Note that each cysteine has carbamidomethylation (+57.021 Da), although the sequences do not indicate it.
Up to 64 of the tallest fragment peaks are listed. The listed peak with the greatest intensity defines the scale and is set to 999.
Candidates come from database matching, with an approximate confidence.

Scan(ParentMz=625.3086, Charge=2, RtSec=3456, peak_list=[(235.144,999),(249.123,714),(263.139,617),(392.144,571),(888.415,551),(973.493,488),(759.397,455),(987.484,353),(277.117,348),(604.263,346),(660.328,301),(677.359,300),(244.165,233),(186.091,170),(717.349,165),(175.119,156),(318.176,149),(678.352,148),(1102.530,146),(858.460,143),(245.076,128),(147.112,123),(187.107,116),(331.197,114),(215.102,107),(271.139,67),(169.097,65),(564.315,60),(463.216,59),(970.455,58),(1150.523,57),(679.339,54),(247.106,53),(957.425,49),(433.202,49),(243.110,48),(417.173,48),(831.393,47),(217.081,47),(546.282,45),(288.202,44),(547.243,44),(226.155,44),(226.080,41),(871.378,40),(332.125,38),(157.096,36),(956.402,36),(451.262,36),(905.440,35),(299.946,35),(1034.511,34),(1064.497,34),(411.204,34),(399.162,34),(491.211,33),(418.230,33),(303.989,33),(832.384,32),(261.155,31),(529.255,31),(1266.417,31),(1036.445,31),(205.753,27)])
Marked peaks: 147.11 [y1]; 244.17 [y2]; 331.20 [y3]; 418.23 [y4]; 546.28 [y5]; 660.33 [y6]; 759.40 [y7]; 858.46 [y8]; 973.49 [y9]; 1102.53 [y10]; 277.12 [b2]; 392.14 [b3]; 491.21 [b4]; 832.38 [b7]; 226.16 [y2-H2O]; 529.26 [y5-NH3]; 249.12 [a2]; 463.22 [a4]; 417.17 [int. NQSS]
Rank 1: FEDVVNQSSPK (0.99)
Modifications: none; Calculated monoisotopic mass: 1248.5986 Da; Precursor mass error: +3.2 ppm; Cleavages seen: 10 of 10; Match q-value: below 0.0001; Protein's organism: Homo sapiens; Order taken from the database: none

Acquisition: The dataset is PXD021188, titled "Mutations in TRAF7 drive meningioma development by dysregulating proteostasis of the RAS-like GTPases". Origin (species): Homo sapiens. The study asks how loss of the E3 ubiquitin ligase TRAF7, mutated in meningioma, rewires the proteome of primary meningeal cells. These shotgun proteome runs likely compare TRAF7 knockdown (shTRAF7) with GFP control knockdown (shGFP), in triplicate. Experimental condition: material: primary meningeal cells; extract: tryptic digest, total proteome. Proteins were digested with trypsin. Which instrument? Q Exactive HF.